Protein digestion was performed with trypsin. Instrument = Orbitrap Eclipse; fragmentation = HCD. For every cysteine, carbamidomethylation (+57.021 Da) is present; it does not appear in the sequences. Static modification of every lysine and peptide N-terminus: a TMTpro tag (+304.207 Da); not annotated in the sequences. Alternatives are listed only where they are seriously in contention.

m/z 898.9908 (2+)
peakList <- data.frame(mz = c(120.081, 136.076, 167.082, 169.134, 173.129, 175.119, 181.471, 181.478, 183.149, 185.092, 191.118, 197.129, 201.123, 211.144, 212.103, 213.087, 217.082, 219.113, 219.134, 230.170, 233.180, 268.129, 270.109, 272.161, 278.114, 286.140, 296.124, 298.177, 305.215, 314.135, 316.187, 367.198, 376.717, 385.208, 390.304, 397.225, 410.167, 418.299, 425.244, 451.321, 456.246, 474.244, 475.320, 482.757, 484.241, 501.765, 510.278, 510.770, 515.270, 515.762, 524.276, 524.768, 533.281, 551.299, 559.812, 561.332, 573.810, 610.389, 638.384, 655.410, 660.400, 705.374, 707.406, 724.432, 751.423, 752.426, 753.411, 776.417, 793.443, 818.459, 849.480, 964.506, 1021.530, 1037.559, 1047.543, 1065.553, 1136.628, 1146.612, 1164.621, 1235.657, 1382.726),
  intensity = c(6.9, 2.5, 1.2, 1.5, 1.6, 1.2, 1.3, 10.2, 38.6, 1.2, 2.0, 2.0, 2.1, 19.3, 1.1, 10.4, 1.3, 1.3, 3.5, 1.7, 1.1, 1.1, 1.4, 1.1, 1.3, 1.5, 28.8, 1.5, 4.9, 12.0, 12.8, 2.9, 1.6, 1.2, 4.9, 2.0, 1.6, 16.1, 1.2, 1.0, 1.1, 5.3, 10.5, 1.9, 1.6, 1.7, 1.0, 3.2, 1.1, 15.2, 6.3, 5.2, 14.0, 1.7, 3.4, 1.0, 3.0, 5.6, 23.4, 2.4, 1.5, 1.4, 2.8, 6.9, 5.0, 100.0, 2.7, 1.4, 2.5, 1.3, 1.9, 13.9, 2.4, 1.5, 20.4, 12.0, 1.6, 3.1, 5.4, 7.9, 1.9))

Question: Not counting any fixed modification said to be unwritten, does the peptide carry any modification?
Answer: Modifications to report: none.

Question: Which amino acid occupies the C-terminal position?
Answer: Serine (S).

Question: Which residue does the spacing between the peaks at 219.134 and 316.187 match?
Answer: The gap is 97.053, which matches proline (P), residue mass 97.053.

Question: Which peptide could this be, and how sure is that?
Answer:
#1 IGYNPDTVAFVPIS | almost certain, 99%

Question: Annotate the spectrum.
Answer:
immonium F: 120.081
immonium Y: 136.076
internal VP-CO: 169.134
internal PI-CO: 183.149
internal PD-CO: 185.092
internal AF-CO: 191.118
internal VP: 197.129
y2-H2O: 201.123
internal PI: 211.144
internal NP: 212.103
internal PD: 213.087
internal DT: 217.082
internal AF: 219.113
y2: 219.134
internal TVA: 272.161
internal YN: 278.114
internal PDT-H2O: 296.124
y3-H2O: 298.177
intact tag: 305.215
internal PDT: 314.135
y3: 316.187
a1: 390.304
b1: 418.299
b2: 475.320
internal PDTVA: 484.241
a3: 610.389
b3: 638.384
a4: 724.432
b4: 752.426
b5: 849.480
b6: 964.506
a7: 1037.559
b7-H2O: 1047.543
b7: 1065.553
a8: 1136.628
b8-H2O: 1146.612
b8: 1164.621
b9: 1235.657
b10: 1382.726

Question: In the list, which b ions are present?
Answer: b1, b2, b3, b4, b5, b6, b7, b8, b9 and b10.

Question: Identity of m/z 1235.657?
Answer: The ion b9 gives the peak at m/z 1235.657; it corresponds to the first 9 residues (IGYNPDTVA), charge 1+.